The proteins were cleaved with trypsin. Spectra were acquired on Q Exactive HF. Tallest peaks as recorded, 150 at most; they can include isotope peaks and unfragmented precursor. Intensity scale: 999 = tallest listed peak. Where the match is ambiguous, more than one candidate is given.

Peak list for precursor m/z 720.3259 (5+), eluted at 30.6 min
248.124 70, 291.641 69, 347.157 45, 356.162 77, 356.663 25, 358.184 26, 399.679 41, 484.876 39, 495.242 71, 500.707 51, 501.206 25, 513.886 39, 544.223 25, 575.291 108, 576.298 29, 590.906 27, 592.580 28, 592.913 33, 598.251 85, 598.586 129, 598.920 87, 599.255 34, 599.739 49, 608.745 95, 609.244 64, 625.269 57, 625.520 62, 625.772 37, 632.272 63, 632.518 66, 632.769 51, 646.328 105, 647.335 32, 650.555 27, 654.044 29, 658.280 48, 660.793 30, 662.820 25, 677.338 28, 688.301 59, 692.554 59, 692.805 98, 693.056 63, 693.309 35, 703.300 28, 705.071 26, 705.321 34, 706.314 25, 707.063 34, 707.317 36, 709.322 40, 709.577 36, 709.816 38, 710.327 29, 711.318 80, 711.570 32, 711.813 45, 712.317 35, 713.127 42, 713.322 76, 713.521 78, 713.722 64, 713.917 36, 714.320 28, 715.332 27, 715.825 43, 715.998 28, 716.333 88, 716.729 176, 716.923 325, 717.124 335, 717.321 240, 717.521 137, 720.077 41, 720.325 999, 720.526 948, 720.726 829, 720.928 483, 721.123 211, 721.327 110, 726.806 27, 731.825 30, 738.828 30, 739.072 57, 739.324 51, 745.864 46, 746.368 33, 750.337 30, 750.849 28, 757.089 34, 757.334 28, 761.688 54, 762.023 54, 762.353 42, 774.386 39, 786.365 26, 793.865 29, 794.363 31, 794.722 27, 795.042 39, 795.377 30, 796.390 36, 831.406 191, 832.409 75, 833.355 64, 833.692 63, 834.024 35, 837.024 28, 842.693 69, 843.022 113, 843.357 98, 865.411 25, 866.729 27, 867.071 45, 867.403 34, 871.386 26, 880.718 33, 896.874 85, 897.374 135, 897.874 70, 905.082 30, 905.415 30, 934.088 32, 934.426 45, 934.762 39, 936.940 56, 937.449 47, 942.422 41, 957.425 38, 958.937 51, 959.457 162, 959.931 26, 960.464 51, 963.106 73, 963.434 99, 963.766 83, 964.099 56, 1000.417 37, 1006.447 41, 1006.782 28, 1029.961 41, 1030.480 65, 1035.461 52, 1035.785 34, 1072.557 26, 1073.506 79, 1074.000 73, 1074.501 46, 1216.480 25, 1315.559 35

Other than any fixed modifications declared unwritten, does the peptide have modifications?
No, nothing to report.

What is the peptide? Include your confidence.
RGSGHSESSDSEVHSWGSHTHSGHIQGQAGSQQR (confidence 99%)

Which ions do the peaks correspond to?
248.124 is b5 2+ | 291.641 is b6 2+ | 347.157 is b7-H2O 2+ | 356.162 is b7 2+ | 356.663 is b7 2+ M+1 | 358.184 is b4 | 399.679 is b8 2+ | 484.876 is b14 3+ | 495.242 is b5 | 500.707 is b10 2+ | 501.206 is b10 2+ M+1 | 513.886 is b15 3+ | 544.223 is b11 2+ | 575.291 is y5 | 576.298 is y5 M+1 | 599.739 is b12-H2O 2+ | 608.745 is b12 2+ | 609.244 is b12 2+ M+1 | 646.328 is y6 | 647.335 is y6 M+1 | 658.280 is b13 2+ | 677.338 is y13 2+ | 703.300 is b20 3+ | 711.318 is b7 | 712.317 is b7 M+1 | 715.998 is y20 3+ | 716.729 is parent-H2O 5+ | 716.923 is parent-NH3 5+ | 717.124 is parent-NH3 5+ M+1 | 717.321 is parent-NH3 5+ M+2 | 717.521 is parent-NH3 5+ M+3 | 720.325 is parent 5+ | 720.526 is parent 5+ M+1 | 720.726 is parent 5+ M+2 | 720.928 is parent 5+ M+3 | 726.806 is b14 2+ | 745.864 is y14 2+ | 746.368 is y14 2+ M+1 | 761.688 is y21 3+ | 762.023 is y21 3+ M+1 | 762.353 is y21 3+ M+2 | 774.386 is y7 | 794.722 is y22 3+ | 796.390 is y15 2+ | 831.406 is y8 | 832.409 is y8 M+1 | 842.693 is b24 3+ | 843.022 is b24 3+ M+1 | 843.357 is b24 3+ M+2 | 866.729 is y24 3+ | 905.082 is y25 3+ | 905.415 is y25 3+ M+1 | 934.088 is y26 3+ | 934.426 is y26 3+ M+1 | 934.762 is y26 3+ M+2 | 936.940 is y18 2+ | 937.449 is y18 2+ M+1 | 959.457 is y9 | 960.464 is y9 M+1 | 963.106 is y27 3+ | 963.434 is y27 3+ M+1 | 963.766 is y27 3+ M+2 | 964.099 is y27 3+ M+3 | 1000.417 is b10 | 1072.557 is y10 | 1073.506 is y20 2+ | 1074.000 is y20 2+ M+1 | 1074.501 is y20 2+ M+2 | 1216.480 is b12 | 1315.559 is b13